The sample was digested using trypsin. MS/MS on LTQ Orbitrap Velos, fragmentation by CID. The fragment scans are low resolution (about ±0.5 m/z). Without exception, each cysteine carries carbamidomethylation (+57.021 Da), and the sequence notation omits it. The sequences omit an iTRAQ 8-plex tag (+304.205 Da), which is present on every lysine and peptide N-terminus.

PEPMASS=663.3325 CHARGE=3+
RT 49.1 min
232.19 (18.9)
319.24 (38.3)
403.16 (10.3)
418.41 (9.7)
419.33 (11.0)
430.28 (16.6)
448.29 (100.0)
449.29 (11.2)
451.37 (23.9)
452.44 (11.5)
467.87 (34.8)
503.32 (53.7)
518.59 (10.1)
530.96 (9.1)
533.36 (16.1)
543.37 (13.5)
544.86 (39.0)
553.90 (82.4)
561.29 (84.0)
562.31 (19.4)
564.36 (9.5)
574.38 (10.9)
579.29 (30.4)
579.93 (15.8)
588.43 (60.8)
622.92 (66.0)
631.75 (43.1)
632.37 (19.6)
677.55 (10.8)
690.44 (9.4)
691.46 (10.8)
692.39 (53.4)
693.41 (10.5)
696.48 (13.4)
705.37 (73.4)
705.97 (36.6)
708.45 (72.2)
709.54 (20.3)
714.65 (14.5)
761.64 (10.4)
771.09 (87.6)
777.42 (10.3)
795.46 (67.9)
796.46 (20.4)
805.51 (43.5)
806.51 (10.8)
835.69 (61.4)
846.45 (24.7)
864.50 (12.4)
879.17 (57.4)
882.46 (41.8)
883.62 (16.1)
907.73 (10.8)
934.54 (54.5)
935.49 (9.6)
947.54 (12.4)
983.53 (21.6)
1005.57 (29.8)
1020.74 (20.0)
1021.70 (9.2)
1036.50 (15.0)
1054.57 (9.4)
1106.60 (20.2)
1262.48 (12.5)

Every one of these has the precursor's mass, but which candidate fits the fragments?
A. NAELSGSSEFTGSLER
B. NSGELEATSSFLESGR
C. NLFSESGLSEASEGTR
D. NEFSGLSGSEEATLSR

Answer: B (NSGELEATSSFLESGR). b and y ion matches: 2 for A, 15 for B, 3 for C and 5 for D.

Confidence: very high, 99%
Labelled peaks: y(2) = 232.19, y(3) = 319.24, b(1) = 419.33, y(4)-H2O = 430.28, y(4) = 448.29, y(4) 13C = 449.29, y(5)-H2O = 543.37, b(8)-H2O++ = 544.86, b(8)++ = 553.90, y(5) = 561.29, y(5) 13C = 562.31, b(9)-H2O++ = 588.43, y(6)-H2O = 690.44, b(4) = 692.39, b(4) 13C = 693.41, b(11)-H2O++ = 705.37, y(6) = 708.45, y(6) 13C = 709.54, b(11)++ = 714.65, b(12)++ = 771.09, y(7) = 795.46, y(7) 13C = 796.46, b(5) = 805.51, b(5) 13C = 806.51, b(13)++ = 835.69, y(8)-H2O = 864.50, b(14)++ = 879.17, y(8) = 882.46, y(8) 13C = 883.62, b(15)++ = 907.73, b(6) = 934.54, b(6) 13C = 935.49, y(9) = 983.53, b(7) = 1005.57, y(10) = 1054.57, b(8) = 1106.60